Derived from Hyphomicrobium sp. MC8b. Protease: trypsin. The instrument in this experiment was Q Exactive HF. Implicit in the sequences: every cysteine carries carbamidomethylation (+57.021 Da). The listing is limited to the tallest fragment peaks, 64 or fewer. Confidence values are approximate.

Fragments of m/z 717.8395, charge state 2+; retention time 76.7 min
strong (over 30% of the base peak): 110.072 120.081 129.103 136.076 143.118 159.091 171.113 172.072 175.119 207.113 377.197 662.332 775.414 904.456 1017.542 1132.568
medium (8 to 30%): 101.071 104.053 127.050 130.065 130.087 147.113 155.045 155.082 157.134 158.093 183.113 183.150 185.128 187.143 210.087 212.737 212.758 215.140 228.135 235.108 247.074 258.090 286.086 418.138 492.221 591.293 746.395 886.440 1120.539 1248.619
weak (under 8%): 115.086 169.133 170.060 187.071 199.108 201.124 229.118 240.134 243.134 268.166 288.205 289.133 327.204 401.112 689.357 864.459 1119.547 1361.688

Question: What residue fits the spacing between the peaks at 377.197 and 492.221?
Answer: That is a gap of 115.024, so it matches aspartate (D) (residue mass 115.027).

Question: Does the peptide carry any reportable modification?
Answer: No reportable modification.

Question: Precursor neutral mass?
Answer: A neutral mass of 1433.664 Da follows from (m/z − 1.00728) × 2.

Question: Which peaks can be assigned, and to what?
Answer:
ion	m/z
y8	904.456
y3	377.197
y7	775.414
y1	175.119
y6	662.332
b2	172.072
y9	1017.542
internal AV-CO	143.118
y10	1132.568
internal AV	171.113
b3-NH3	286.086
Imm-M	104.053
y5	591.293
internal LA	185.128
y4	492.221
b2-NH3	155.045
internal LA-CO	157.134
y8-H2O	886.440
internal MD	247.074
internal IE-CO	215.140
y1-NH3	158.093
b4	418.138
b4-NH3	401.112
internal IE	243.134
y2-NH3	289.133
internal DI	229.118
internal DI-CO	201.124
internal DA	187.071

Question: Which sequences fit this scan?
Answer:
- GNMDIELAVDAMR	0.99

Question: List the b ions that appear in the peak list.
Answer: b2 and b4.

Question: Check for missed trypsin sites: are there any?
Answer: No.

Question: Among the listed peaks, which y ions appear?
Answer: y1, y3, y4, y5, y6, y7, y8, y9 and y10.

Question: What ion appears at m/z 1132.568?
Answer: The peak at m/z 1132.568 comes from y10, that is, the last 10 residues (DIELAVDAMR), charge 1+.